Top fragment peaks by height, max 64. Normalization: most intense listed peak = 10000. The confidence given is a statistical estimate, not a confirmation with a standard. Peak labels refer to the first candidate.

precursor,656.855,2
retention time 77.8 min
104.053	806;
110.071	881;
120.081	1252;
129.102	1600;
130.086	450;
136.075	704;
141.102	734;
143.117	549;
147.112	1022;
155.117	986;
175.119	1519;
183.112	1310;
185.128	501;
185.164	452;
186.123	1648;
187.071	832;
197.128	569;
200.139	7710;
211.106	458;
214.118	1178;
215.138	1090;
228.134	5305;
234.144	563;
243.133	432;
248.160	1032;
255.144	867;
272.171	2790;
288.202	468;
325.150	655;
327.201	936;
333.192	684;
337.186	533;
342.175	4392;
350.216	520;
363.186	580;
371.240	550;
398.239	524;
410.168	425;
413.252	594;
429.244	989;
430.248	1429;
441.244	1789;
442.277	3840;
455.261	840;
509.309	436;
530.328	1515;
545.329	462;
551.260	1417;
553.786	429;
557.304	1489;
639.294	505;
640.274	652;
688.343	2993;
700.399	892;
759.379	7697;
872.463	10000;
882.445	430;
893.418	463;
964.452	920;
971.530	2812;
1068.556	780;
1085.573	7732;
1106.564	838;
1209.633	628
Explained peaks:
ion	m/z
y1	175.119
y2	272.171
y3	371.240
y4	442.277
y5	557.304
y6	688.343
y7	759.379
y8	872.463
y9	971.530
y10	1085.573
b2	228.134
b3	342.175
b4	441.244
y2-NH3	255.144
y10-NH3	1068.556
b2-NH3	211.106
b3-NH3	325.150
a2	200.139
a4	413.252
int(LA)	185.128
int(NV-CO)	186.123
int(DA)	187.071
int(VP)	197.128
int(NV)	214.118
int(INV)	327.201
int(NVLA)	398.239
immonium M	104.053
Call: NINVLAMDAVPR 99%
PTMs: none; Formula: C56H97N17O17S; Monoisotopic mass: 1311.6969 Da; Bond coverage: 10 of 11; Protein: NAD(P) transhydrogenase subunit alpha (VC_A0563, Q9KM26); Position in protein: 109-120; Neutral mass: 1311.695 Da; Residues the ladder does not order: N1-I2

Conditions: The sample analysed here came from Vibrio cholerae O1 biovar El Tor str. N16961. Enzymatic digestion was performed using trypsin. Instrument: Q Exactive Plus; fragmentation: HCD.